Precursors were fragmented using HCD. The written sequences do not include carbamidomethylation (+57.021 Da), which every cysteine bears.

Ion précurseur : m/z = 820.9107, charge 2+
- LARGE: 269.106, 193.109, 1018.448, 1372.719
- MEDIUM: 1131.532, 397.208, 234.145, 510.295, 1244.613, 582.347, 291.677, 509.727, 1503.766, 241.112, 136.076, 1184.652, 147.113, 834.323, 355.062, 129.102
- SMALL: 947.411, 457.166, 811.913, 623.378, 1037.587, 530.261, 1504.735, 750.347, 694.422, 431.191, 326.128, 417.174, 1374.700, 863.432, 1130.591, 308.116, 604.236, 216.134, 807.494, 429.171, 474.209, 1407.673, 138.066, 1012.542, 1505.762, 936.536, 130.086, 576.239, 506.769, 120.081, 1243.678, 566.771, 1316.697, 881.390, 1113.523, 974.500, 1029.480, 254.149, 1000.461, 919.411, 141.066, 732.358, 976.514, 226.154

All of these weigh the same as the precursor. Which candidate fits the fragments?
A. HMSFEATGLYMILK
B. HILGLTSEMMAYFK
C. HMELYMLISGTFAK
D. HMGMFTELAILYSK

HMGMFTELAILYSK, listed as D. Series b and y, matched ions: 4 for A, 4 for B, 6 for C and 23 for D.

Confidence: high
Annotation:
120.08: immonium F
129.10: y1-H2O
130.09: y1-NH3
136.08: immonium Y
147.11: y1
216.13: y2-H2O
234.15: y2
241.11: a2
269.11: b2
308.12: b3-H2O
326.13: b3
397.21: y3
429.17: a4
457.17: b4
474.21: b8++
509.73: b9++
510.30: y4
576.24: a5
604.24: b5
623.38: y5
807.49: y7
811.91: p-H2O++
834.32: b7
919.41: a8
936.54: y8
947.41: b8
1018.45: b9
1037.59: y9
1113.52: b10-H2O
1131.53: b10
1184.65: y10
1244.61: b11
1372.72: y12
1407.67: b12
1503.77: y13